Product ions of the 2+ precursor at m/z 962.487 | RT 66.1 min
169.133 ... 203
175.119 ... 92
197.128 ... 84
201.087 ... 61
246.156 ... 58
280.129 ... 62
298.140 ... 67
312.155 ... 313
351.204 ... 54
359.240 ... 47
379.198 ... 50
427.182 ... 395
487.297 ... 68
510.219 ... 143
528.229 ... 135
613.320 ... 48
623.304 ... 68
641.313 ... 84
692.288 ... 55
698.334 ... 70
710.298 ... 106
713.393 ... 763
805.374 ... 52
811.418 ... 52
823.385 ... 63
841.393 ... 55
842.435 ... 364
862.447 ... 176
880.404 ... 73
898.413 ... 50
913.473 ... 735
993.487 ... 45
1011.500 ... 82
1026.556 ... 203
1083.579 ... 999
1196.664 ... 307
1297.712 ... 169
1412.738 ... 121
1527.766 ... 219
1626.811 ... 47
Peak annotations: [(1083.579, "y_10"), (713.393, "y_6"), (913.473, "y_8"), (427.182, "PVDD internal"), (842.435, "y_7"), (312.155, "PVD internal"), (1196.664, "y_11"), (1527.766, "y_14"), (169.133, "PV-CO internal"), (1026.556, "y_9"), (862.447, "y_16^2"), (1297.712, "y_12"), (528.229, "PVDDT internal"), (1412.738, "y_13"), (710.298, "b_7-H2O"), (175.119, "y_1"), (197.128, "PV internal"), (641.313, "PVDDTL internal"), (1011.500, "b_10"), (880.404, "b_9-H2O"), (487.297, "y_4"), (298.140, "b_3"), (823.385, "b_8-H2O"), (280.129, "b_3-H2O"), (201.087, "b_2"), (246.156, "y_2"), (841.393, "b_8"), (379.198, "b_4-H2O"), (898.413, "b_9"), (359.240, "y_3"), (993.487, "b_10-H2O")]
Matches:
* EAPVDDTLGLAEPEQLAR (0.99)
Calculated mass: 1922.9585 Da; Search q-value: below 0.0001; Protein: Peptidase U62, modulator of DNA gyrase (Pden_2687, A1B5I0); Location: 92-109

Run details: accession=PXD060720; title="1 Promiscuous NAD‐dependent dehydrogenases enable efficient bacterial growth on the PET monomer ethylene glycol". Sample: Paracoccus denitrificans SD1. Proteins were proteolysed with trypsin. Instrument = Orbitrap Exploris 480; fragmentation = HCD.